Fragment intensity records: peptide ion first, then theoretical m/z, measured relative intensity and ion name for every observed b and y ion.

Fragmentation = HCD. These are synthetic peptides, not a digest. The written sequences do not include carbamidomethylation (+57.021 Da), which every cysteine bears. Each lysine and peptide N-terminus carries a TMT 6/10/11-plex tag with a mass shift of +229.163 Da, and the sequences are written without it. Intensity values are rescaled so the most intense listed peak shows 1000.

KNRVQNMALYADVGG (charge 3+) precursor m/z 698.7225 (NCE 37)
133.061 80 [y2], 232.129 40 [y3], 294.218 10 [b1^2], 429.290 40 [b3^2], 478.824 10 [b4^2],
542.853 40 [b5^2], 587.428 30 [b1], 599.875 180 [b6^2], 665.395 380 [b7^2], 700.913 1000 [b8^2],
757.456 640 [b9^2], 838.987 170 [b10^2], 874.506 60 [b11^2], 932.019 410 [b12^2], 1400.820 10 [b8]

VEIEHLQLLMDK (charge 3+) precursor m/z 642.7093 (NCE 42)
329.239 60 [b1], 376.276 550 [y1], 419.237 970 [b5^2], 458.281 270 [b2], 475.779 180 [b6^2],
491.303 220 [y2], 539.808 330 [b7^2], 571.365 200 [b3], 596.350 50 [b8^2], 622.343 330 [y3],
700.408 1000 [b4], 735.427 320 [y4], 837.467 220 [b5], 848.511 140 [y5], 950.551 40 [b6],
976.570 60 [y6]

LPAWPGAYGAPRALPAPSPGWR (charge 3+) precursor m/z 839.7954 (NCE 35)
175.119 131 [y1], 343.254 560 [b1], 511.344 83 [b3], 515.273 36 [y4], 652.865 36 [y12^2],
697.423 131 [b4], 699.357 36 [y6], 769.427 36 [b13^2], 825.970 24 [b14^2], 862.455 36 [y17^2],
867.447 155 [y8], 910.014 60 [b16^2], 910.981 322 [y18^2], 922.535 36 [b7], 980.531 36 [y9],
1002.057 36 [b18^2], 1004.021 83 [y19^2], 1039.540 71 [y20^2], 1051.568 60 [y10], 1079.094 60 [b20^2],
1088.066 1000 [y21^2], 1142.620 24 [b9], 1172.134 48 [b21^2], 1213.657 48 [b10]

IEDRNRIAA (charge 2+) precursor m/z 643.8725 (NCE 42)
343.254 280 [b1], 350.714 200 [y6^2], 408.228 120 [y7^2], 430.277 170 [y4], 472.297 440 [b2],
472.749 60 [y8^2], 507.288 330 [b6^2], 544.320 180 [y5], 563.830 120 [b7^2], 587.324 1000 [b3],
599.349 430 [b8^2], 700.421 490 [y6], 743.425 80 [b4], 815.448 90 [y7], 857.468 120 [b5]

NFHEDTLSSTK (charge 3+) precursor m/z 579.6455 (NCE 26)
314.674 91 [b3^2], 376.276 227 [y1], 379.195 182 [b4^2], 436.709 455 [b5^2], 477.323 273 [y2],
487.232 818 [b6^2], 491.282 45 [b2], 543.775 318 [b7^2], 564.355 500 [y3], 587.291 318 [b8^2],
628.340 91 [b3], 651.387 1000 [y4], 764.472 227 [y5], 865.519 91 [y6], 980.546 91 [y7]

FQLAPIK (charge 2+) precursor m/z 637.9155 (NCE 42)
376.276 730 [y1], 377.239 580 [b1], 489.360 100 [y2], 505.297 970 [b2], 586.413 1000 [y3],
618.381 540 [b3], 657.450 320 [y4], 689.418 430 [b4], 770.534 70 [y5], 786.471 30 [b5],
898.592 40 [y6], 899.555 40 [b6]

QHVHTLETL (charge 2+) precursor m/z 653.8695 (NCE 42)
132.102 50 [y1], 233.150 70 [y2], 358.229 350 [b1], 366.211 400 [b4^2], 416.735 210 [b5^2],
473.277 50 [b6^2], 495.288 1000 [b2], 537.798 40 [b7^2], 594.356 790 [b3], 731.415 70 [b4],
832.463 10 [b5]